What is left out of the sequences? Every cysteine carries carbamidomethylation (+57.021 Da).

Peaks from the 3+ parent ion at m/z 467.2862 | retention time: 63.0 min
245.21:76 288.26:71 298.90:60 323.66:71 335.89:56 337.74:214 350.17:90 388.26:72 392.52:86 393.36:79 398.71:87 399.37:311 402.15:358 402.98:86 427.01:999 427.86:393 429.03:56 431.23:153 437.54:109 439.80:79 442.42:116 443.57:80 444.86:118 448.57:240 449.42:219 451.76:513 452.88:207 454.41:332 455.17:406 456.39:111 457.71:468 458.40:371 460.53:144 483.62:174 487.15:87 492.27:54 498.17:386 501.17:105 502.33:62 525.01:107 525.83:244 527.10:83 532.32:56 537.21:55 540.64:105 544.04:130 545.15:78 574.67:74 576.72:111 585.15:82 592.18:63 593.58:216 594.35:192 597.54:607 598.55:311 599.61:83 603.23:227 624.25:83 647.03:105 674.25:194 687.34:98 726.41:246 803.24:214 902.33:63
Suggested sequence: LVHPGVAEVVFVK(+6) (confidence 0.99)
Mods: a heavy SILAC label on K13; Molecular formula: C61[13C]6H108N16O16; Theoretical neutral mass: 1398.8331 Da; Error: +2.7 ppm; Bonds covered: 9 of 12; Source protein: Polymerase delta-interacting protein 3 (Poldip3, Q8BG81); Organism: Mus musculus; Measured neutral mass: 1398.837 Da; Order not shown by the fragments: L1-H3, P4-G5
Fragment ions: 498.17 = y4; 597.54 = y5; 726.41 = y6; 448.57 = y8++; 525.83 = y10++; 350.17 = b3; 603.23 = b6; 674.25 = b7; 337.74 = b7++; 803.24 = b8; 402.15 = b8++; 902.33 = b9; 451.76 = b9++; 501.17 = b10++; 574.67 = b11++; 624.25 = b12++; 439.80 = y8-H2O++; 492.27 = b10-H2O++; 399.37 = y7++ or y3; 598.55 = y5 M+1

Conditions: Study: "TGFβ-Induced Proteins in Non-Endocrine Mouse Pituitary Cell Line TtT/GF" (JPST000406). The sample under study is from Mus musculus. TtT/GF cells SILAC-labelled (light Arg/Lys vs 13C6 Arg/Lys); vehicle (light) mixed with TGFβ or SB431542 (heavy) samples; proteins fractionated into about 24 fractions; LC-MS/MS on LTQ Orbitrap. Sample details: strain: TtT/GF; material: cultured cells; silac mix: vehicle (light) and TGFβ (heavy); fraction: fraction 15. Protein digestion was performed with trypsin. Mass spectrometer used: LTQ Orbitrap. Fragment m/z values are accurate only to about 0.5.